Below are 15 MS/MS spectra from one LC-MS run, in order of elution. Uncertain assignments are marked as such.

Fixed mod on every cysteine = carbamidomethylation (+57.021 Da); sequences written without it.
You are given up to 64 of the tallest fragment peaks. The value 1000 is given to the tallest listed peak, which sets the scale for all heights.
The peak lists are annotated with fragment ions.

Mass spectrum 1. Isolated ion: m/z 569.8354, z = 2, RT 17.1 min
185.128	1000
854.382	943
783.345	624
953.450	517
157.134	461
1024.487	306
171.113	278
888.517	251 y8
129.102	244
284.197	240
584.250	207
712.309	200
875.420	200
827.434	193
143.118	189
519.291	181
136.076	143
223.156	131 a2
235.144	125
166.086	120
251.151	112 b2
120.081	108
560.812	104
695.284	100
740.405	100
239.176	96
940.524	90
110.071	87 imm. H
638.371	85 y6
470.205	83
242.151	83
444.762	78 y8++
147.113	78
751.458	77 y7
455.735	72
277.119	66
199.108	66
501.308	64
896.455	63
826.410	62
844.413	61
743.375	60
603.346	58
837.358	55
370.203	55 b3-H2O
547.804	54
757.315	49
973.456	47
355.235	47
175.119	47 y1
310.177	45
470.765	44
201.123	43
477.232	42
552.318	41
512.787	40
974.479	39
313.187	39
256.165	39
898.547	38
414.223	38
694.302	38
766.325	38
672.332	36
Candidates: {"HIHLHVLGGR": 0.70, "HLHIHVLGGR": 0.10}
Leucine and isoleucine cannot be told apart here.

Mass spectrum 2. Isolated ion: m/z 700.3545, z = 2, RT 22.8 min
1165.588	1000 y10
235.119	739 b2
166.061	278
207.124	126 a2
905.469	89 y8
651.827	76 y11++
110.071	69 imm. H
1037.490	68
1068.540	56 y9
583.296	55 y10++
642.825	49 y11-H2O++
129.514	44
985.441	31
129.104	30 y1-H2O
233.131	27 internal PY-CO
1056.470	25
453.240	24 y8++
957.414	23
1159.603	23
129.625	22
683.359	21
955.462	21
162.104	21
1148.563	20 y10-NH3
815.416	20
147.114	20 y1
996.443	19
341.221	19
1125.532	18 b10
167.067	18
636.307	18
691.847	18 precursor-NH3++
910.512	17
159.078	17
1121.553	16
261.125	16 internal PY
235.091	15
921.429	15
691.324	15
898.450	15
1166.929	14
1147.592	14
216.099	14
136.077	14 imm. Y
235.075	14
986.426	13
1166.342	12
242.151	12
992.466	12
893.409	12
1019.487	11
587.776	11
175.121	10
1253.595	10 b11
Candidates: {"PHPYPALTPEQK and a sodium ion in place of a proton (+21.982 Da), position not fixed by the fragments": 0.90}
Protein: Fructose-bisphosphate aldolase A (Aldoa, P05064)

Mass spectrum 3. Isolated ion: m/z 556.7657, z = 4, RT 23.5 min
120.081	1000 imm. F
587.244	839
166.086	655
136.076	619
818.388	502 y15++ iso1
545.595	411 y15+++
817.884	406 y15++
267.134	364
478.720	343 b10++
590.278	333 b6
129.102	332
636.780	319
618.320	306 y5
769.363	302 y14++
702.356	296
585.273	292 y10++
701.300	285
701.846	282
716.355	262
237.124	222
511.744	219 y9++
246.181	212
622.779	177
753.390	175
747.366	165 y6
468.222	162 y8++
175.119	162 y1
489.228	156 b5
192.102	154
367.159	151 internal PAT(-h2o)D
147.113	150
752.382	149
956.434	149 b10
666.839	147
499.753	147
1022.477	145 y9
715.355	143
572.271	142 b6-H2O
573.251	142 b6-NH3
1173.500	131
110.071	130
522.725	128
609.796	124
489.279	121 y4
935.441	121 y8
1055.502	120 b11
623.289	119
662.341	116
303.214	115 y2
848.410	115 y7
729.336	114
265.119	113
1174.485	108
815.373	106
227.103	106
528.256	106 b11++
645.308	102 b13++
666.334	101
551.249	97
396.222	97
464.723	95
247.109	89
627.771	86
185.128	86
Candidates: {"KGSSETPAT(-h2o)DVFSSTEEGEKR": 0.55, "KGSSETPATD(-h2o)VFSSTEEGEKR": 0.30}
Too few site-determining ions to place the modification firmly.
Protein: 26S proteasome non-ATPase regulatory subunit 12 (Psmd12, Q9D8W5)

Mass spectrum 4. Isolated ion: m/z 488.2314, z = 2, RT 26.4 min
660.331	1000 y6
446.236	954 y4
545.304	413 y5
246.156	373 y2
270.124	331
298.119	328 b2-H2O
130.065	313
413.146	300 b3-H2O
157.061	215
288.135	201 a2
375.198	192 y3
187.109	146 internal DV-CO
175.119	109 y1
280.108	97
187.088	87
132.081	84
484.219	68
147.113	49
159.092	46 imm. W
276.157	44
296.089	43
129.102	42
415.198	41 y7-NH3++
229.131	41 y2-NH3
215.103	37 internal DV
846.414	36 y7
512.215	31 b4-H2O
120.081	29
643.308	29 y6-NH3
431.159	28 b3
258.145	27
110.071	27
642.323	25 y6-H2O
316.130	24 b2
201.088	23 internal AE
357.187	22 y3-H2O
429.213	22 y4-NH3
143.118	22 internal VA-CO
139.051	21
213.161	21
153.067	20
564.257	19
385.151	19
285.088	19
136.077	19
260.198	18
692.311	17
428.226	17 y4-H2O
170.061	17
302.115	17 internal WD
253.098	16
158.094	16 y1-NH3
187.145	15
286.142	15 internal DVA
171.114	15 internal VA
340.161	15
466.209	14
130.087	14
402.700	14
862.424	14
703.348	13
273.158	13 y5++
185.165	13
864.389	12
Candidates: {"EWDVAEAR": 0.99}
Molecular formula: C42H62N12O15
Intensity explained: 72%
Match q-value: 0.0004
Protein: Elongation factor 2 (Eef2, P58252)
Termini: one end was not made by the enzyme
Residues whose order the peaks leave open: none

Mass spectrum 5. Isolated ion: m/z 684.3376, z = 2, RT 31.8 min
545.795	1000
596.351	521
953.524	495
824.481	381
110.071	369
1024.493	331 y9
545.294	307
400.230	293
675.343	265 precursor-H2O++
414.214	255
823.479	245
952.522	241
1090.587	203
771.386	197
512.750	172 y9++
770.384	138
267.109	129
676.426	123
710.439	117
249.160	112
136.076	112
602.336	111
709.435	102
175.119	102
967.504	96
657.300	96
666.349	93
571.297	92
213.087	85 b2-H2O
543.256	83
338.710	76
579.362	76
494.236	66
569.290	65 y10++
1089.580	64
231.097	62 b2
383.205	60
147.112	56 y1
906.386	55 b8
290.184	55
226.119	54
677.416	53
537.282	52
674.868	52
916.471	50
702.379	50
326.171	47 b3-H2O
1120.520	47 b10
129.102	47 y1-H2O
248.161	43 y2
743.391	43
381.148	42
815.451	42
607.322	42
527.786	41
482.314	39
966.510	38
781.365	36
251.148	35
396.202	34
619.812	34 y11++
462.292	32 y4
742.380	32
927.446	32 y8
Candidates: {"ETLPAEQDLTTK + a sodium ion in place of a proton (+21.982 Da) (site open)": 0.90}
Protein: Proteasome subunit alpha type-1 (Psma1, Q9R1P4)

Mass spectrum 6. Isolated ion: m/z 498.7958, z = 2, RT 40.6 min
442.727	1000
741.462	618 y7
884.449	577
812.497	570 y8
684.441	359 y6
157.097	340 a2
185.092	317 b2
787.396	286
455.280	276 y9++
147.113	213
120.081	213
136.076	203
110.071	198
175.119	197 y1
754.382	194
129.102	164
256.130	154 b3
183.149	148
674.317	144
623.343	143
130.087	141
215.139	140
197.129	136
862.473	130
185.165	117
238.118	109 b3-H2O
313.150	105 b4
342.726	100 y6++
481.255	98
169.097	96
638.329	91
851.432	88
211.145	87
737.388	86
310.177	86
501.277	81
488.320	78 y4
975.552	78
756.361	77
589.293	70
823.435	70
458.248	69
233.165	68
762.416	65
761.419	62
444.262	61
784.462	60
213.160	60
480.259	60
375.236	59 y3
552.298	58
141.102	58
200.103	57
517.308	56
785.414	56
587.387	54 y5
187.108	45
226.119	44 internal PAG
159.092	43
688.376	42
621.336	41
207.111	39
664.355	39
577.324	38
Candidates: {"SPAGPVLSIR": 0.99}
Molecular formula: C44H77N13O13
Intensity explained: 35%
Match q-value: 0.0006
Protein: Polyadenylate-binding protein (Pabpc4, Q6PHQ9)
Termini: one end was not made by the enzyme
Residues whose order the peaks leave open: S8-I9

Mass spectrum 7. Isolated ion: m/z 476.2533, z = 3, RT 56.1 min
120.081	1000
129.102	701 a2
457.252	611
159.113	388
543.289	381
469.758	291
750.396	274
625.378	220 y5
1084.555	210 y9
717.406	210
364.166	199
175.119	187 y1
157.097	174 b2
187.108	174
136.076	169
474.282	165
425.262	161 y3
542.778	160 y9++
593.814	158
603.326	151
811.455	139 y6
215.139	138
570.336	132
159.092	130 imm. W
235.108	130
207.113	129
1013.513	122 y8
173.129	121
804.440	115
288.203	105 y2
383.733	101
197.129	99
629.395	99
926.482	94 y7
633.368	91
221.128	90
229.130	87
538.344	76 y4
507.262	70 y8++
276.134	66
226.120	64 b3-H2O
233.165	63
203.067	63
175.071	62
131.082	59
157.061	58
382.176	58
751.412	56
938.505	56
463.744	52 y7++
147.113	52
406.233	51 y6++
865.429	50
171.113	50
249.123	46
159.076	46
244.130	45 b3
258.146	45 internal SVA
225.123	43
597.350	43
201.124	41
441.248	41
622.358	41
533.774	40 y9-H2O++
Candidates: {"GVSVASDWSIHLR": 0.99}
Molecular formula: C63H99N19O19
Intensity explained: 30%
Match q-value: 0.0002
Protein: Neutral alpha-glucosidase AB (Ganab, Q8BHN3)
Termini: one end was not made by the enzyme
Residues whose order the peaks leave open: G1-V2

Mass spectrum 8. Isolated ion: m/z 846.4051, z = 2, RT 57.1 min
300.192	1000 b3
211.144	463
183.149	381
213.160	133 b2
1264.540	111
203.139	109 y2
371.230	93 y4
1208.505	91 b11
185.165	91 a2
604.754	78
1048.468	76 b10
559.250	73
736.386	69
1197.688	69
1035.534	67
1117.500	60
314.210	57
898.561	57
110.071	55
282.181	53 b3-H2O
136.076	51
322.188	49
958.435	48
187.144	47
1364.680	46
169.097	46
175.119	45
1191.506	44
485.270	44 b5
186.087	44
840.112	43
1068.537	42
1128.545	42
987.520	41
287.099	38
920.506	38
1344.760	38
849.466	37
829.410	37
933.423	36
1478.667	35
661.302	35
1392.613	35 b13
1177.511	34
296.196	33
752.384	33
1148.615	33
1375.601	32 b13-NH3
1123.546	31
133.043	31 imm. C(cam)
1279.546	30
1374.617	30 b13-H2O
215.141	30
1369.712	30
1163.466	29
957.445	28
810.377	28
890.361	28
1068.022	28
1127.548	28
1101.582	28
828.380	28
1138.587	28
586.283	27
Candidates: {"IVSNASCTTNCLAPLA": 0.90}
Molecular formula: C69H118N20O25S2
Intensity explained: 38%
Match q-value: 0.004
Termini: one end was not made by the enzyme
Residues whose order the peaks leave open: I1-V2, N4-A5, S6-N10, L15-A16

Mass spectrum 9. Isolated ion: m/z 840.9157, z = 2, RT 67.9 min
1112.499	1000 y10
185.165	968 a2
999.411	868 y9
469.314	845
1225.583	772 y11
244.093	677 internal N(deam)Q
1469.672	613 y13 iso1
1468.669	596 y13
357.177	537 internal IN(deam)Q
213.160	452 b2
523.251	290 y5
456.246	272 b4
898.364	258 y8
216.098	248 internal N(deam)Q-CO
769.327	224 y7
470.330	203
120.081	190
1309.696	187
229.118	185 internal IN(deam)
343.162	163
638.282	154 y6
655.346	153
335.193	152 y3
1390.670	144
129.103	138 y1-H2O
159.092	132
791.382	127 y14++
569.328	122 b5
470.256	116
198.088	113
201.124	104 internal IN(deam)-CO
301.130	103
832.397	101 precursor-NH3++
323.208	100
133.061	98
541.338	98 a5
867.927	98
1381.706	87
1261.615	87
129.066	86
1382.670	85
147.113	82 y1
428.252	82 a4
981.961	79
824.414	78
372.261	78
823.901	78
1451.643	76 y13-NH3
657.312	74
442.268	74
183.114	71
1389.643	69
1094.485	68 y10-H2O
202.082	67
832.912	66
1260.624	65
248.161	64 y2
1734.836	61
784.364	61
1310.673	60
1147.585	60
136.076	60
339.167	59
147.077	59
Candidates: {"VIN(deam)QILTEMDGMSTK": 0.95}
Molecular formula: C70H121N17O26S2
Intensity explained: 69%
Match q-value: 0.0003
Protein: Transitional endoplasmic reticulum ATPase (Vcp, Q01853)
Residues whose order the peaks leave open: N3-Q4, G11-M12

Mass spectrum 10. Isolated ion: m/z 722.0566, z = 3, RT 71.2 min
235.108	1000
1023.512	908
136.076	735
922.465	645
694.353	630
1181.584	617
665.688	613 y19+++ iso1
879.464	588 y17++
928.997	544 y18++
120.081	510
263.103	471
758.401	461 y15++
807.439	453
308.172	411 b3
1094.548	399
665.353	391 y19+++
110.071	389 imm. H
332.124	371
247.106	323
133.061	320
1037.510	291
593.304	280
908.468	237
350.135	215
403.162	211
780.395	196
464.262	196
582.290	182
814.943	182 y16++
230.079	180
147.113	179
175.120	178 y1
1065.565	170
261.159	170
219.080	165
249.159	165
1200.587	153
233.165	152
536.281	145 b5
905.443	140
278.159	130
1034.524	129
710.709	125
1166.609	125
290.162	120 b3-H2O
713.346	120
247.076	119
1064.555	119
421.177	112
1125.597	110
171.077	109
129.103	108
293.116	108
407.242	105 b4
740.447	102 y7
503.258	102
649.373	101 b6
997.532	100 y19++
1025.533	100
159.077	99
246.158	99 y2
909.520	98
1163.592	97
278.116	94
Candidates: {"GIHVEIPGAQAESLGPLQVAR plus a sodium ion in place of a proton (+21.982 Da), site not determined": 0.40}

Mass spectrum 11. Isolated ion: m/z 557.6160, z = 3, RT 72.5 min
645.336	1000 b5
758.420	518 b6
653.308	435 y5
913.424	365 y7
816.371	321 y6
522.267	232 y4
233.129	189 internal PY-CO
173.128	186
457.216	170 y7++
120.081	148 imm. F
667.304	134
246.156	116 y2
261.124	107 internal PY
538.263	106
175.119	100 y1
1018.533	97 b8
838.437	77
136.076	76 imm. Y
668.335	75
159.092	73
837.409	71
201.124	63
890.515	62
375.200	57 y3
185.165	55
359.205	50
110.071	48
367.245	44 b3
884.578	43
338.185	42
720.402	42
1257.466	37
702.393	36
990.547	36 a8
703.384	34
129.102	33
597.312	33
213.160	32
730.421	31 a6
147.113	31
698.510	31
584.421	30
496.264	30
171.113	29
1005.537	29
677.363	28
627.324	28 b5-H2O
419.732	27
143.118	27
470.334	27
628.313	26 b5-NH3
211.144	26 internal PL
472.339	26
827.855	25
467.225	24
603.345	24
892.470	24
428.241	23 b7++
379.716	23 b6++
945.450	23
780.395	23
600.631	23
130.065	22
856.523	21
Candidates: {"RPLYDIPYMFEAR": 0.99}
Molecular formula: C78H115N19O20S
Intensity explained: 69%
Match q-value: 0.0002
Protein: Staphylococcal nuclease domain-containing protein 1 (Snd1, Q78PY7)
Termini: one end was not made by the enzyme
Residues whose order the peaks leave open: R1-L3, Y4-D5

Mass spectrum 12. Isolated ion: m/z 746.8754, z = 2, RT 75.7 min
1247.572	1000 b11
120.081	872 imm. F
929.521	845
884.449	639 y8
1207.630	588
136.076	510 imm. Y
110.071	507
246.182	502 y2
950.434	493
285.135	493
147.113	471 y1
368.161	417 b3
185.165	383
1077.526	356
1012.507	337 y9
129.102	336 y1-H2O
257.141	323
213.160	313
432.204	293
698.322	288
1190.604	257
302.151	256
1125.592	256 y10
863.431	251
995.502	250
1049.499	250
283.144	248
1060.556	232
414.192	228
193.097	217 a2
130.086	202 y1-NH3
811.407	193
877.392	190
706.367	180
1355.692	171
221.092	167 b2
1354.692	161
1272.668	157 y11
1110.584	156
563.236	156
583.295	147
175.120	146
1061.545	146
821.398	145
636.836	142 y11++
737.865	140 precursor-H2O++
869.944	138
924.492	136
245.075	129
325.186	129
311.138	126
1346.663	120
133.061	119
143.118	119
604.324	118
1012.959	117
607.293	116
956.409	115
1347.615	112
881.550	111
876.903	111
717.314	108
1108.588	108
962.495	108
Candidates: {"GYFIQPTVFGDVK, carrying a sodium ion in place of a proton (+21.982 Da) at an undetermined site": 0.90}
Protein: Aldehyde dehydrogenase, mitochondrial (Aldh2, P47738)

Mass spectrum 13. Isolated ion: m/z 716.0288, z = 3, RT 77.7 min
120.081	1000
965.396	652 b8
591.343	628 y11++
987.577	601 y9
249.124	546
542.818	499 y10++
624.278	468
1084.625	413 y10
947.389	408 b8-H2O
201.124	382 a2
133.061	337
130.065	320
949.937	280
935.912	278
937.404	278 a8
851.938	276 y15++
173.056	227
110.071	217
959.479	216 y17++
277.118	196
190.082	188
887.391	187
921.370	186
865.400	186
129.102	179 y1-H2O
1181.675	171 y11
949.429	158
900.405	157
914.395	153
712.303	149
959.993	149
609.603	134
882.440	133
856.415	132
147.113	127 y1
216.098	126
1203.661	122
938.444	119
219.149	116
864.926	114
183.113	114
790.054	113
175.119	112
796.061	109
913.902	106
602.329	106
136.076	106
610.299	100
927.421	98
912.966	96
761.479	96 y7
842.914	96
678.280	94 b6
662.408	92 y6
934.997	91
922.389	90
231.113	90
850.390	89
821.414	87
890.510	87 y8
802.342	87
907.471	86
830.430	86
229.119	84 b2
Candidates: {"EVSQPDWTPPPEVTLSLTK plus a sodium ion in place of a proton (+21.982 Da), site not determined": 0.90}
Protein: Protein disulfide-isomerase A4 (Pdia4, P08003)

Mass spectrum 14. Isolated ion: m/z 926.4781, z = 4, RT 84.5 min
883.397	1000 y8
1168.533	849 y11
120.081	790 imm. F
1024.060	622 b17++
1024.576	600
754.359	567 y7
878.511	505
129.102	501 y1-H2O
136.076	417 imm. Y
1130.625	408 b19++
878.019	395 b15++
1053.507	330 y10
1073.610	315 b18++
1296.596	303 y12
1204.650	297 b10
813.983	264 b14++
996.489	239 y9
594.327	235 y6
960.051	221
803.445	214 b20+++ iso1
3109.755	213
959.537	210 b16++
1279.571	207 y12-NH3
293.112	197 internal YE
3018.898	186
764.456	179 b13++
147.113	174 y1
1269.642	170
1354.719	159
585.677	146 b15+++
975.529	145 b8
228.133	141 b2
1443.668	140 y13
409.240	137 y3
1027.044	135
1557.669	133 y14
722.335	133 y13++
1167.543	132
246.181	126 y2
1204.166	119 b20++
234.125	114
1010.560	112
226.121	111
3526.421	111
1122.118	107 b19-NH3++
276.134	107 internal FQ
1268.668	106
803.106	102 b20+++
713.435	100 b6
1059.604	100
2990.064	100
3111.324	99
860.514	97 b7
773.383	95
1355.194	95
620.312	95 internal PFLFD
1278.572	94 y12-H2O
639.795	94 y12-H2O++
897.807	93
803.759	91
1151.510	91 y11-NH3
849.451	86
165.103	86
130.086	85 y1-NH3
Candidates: {"LNKPFLFDTKPLIVQYEVNFQN(deam)GIECGGAYVK": 0.99}
Molecular formula: C172H260N40O49S
Intensity explained: 75%
Protein: Calnexin (Canx, P35564)
Residues whose order the peaks leave open: L1-N2, K3-L6, T9-K10, P11-I13, G27-A29

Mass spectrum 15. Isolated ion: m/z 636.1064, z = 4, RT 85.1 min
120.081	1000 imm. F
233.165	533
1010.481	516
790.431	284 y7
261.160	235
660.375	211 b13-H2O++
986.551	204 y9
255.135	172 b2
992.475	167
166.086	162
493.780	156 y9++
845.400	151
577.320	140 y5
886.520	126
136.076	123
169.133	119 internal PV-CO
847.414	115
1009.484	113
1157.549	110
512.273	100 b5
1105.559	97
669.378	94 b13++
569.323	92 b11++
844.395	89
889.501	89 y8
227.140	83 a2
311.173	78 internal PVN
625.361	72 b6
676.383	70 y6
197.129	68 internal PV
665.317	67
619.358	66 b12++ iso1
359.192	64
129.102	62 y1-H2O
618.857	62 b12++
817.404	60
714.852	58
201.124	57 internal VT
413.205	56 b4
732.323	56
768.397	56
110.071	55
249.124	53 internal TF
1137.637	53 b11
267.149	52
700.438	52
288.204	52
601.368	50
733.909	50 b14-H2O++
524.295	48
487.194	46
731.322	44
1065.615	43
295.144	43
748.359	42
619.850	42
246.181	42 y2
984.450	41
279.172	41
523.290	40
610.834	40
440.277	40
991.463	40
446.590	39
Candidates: {"(+26)-VETGVLKPGMVVTFAPVNVTTEVK": 0.80}

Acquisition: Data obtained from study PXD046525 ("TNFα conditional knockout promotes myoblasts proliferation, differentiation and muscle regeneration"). Sample source (organism): Mus musculus. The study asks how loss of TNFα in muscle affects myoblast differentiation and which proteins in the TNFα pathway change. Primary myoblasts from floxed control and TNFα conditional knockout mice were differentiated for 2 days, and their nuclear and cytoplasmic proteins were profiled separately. Recorded for this sample: material: primary myoblasts; genotype: floxed control (Tnf flox); time: 2 days differentiation; extract: cytoplasmic protein fraction. Protease used: trypsin. Data were collected with HCD fragmentation on Orbitrap Exploris 480.